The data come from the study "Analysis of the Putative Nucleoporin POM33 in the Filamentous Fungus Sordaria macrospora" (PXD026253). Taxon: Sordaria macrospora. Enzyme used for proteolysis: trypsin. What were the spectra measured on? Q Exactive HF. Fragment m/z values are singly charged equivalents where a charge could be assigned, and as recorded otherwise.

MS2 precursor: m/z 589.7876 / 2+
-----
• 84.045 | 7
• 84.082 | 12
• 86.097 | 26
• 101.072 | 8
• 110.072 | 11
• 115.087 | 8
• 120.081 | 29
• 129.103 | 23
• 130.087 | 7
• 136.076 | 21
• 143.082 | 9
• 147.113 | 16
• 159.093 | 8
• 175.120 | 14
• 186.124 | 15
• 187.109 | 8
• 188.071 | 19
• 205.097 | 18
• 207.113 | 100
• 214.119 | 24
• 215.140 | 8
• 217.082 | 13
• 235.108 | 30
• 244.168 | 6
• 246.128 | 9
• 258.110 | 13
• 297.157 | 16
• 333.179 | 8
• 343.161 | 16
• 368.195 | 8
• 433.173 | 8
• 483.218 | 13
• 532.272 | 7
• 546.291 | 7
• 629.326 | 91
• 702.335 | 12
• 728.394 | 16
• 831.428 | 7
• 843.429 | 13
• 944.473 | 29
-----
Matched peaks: 84.045 imm(Q-NH3); 84.082 imm(K-NH3); 101.072 imm(Q); 120.081 imm(F); 129.103 y1-H2O; 130.087 y1-NH3; 147.113 y1; 207.113 a2; 217.082 internal TD; 235.108 b2; 297.157 internal PAQ; 333.179 y3; 368.195 internal PAQA; 433.173 b4-H2O; 483.218 internal PAQAD; 532.272 y5; 629.326 y6; 728.394 y7; 843.429 y8; 944.473 y9
Proposed peptides: {"SFTDVPAQADK": "confident"}
Mods: none
Molecular formula: C51H79N13O19
Matched intensity: 64%
Source protein: Glycolipid transfer protein domain-containing protein (SMACR_01205, A0A8S8ZVZ2)
Location: 19-29
Precursor neutral mass: 1177.561 Da